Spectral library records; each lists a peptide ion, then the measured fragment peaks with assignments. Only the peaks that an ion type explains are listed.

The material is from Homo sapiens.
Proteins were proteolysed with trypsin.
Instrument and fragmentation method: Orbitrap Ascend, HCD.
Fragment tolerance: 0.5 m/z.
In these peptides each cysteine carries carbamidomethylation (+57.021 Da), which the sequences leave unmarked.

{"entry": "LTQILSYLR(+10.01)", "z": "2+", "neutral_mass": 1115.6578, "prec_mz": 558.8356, "mz": [136.1, 185.2, 187.1, 197.1, 280.2, 298.1, 325.2, 343.1, 442.8, 456.2, 461.3, 548.3, 643.4, 661.4, 774.5, 884.5, 885.6, 902.6, 903.4, 932.5, 985.7, 1003.6, 1004.8], "rel": [5, 11, 16, 14, 5, 7, 17, 13, 28, 6, 15, 55, 5, 100, 73, 4, 12, 60, 4, 6, 4, 17, 3], "assignment": ["imm. Y", "y1", "a2", "b2-H2O", "y2-H2O", "y2", "b3-H2O", "b3", "y7-H2O++", "b4", "y3", "y4", "y5-H2O", "y5", "y6", "y7-H2O", "y7-NH3", "y7", "y7 iso1", "b8", "y8-H2O", "y8", "y8 iso1"]}
Reliability: 0.99

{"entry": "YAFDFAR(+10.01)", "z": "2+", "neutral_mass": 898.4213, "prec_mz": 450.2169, "mz": [120.1, 185.1, 207.2, 217.0, 235.0, 385.2, 403.2, 518.2, 644.4, 665.3, 736.4], "rel": [100, 12, 23, 6, 50, 7, 28, 16, 4, 52, 32], "assignment": ["imm. F", "y1", "a2", "b2-H2O", "b2", "y3-H2O", "y3", "y4", "b5", "y5", "y6"]}
Reliability: 0.99

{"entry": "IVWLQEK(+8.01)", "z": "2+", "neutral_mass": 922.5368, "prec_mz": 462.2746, "mz": [155.1, 159.0, 185.1, 213.1, 266.1, 284.2, 395.2, 412.3, 525.3, 694.4, 711.4, 712.4, 810.5], "rel": [8, 19, 61, 13, 10, 9, 20, 17, 34, 7, 100, 4, 30], "assignment": ["y1", "imm. W", "a2", "b2", "y2-H2O", "y2", "y3-NH3", "y3", "y4", "y5-NH3", "y5", "y5 iso1", "y6"]}
Reliability: 0.99

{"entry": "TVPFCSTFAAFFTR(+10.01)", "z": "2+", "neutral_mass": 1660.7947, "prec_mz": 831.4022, "mz": [173.1, 185.1, 201.1, 286.2, 433.2, 580.4, 651.4, 704.3, 722.4, 731.4, 869.5, 970.6, 1039.6, 1057.6, 1199.5, 1217.6, 1364.7, 1461.7], "rel": [21, 6, 10, 4, 8, 13, 20, 4, 33, 51, 36, 29, 4, 63, 4, 100, 33, 41], "assignment": ["a2", "y1", "b2", "y2", "y3", "y4", "y5", "y6-H2O", "y6", "y12++", "y7", "y8", "y9-H2O", "y9", "y10-H2O", "y10", "y11", "y12"]}
Reliability: 0.99